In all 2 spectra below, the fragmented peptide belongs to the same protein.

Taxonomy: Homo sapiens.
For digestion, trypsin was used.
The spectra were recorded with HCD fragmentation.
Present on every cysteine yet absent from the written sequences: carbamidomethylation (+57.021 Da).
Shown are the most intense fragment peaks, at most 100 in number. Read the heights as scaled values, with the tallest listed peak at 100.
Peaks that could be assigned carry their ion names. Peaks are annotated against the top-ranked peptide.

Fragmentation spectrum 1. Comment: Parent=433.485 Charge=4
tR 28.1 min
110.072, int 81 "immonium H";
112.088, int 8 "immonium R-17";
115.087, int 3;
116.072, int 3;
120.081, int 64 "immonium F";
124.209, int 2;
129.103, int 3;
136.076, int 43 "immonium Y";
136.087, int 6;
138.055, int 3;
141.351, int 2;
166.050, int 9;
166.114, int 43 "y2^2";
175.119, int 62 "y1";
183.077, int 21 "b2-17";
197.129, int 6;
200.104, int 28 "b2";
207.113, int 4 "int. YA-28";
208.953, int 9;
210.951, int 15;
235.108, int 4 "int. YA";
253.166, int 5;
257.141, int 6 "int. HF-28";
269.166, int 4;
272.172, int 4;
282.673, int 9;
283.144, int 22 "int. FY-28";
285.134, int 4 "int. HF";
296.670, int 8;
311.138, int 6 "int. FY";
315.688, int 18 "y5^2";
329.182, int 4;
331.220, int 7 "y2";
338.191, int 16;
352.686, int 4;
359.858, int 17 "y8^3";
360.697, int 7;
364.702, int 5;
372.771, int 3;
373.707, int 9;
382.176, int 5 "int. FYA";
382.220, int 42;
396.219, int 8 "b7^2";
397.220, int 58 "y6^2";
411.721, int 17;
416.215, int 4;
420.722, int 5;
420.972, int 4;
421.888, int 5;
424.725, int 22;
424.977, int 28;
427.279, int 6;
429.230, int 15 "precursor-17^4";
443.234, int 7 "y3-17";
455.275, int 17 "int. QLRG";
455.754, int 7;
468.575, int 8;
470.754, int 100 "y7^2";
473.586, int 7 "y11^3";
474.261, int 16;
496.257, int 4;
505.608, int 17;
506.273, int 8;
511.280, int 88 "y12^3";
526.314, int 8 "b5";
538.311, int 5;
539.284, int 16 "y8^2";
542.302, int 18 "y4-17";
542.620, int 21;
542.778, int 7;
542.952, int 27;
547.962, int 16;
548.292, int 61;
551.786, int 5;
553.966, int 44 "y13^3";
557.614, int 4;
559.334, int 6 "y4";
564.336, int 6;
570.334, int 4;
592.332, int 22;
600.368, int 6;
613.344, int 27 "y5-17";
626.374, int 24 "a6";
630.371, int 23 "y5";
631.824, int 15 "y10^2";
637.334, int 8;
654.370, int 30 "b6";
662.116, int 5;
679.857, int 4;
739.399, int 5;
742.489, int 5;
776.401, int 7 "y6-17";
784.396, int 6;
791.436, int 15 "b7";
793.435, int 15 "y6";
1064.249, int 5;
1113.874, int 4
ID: AQLRGQHFYAVERR
Match confidence: very strong

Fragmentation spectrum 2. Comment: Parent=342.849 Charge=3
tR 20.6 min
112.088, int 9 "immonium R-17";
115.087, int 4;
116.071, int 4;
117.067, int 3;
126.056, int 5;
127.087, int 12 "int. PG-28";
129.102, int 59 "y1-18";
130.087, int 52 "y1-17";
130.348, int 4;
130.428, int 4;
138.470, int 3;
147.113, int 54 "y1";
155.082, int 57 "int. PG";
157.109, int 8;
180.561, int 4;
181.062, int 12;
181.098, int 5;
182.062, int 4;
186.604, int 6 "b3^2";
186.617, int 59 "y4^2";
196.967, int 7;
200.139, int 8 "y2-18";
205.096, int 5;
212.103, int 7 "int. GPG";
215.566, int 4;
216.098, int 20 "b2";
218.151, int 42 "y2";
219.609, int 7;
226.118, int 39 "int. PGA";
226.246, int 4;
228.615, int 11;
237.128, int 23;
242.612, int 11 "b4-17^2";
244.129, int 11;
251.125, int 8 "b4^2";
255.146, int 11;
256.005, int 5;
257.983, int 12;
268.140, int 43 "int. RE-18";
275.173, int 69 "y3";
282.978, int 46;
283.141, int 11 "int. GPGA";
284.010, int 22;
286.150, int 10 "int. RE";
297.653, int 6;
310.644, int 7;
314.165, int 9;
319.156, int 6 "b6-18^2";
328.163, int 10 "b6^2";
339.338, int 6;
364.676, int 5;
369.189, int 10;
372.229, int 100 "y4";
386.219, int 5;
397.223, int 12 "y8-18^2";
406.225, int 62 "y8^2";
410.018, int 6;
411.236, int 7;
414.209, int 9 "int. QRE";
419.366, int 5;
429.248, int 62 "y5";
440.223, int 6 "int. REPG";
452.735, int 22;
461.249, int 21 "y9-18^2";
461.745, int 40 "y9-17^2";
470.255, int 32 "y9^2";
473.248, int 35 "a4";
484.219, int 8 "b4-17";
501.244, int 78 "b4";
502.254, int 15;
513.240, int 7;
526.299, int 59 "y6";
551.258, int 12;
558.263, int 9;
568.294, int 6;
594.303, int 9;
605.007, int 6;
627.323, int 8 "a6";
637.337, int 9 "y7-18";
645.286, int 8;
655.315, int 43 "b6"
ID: SQREPGPGAK
Match confidence: very strong

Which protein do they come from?
Thyroid receptor-interacting protein 6 (TRIP6, Q15654).

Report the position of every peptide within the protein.
SQREPGPGAK (215-224), AQLRGQHFYAVERR (312-325).

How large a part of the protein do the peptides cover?
Residue count: 24 covered of 476 total (5%).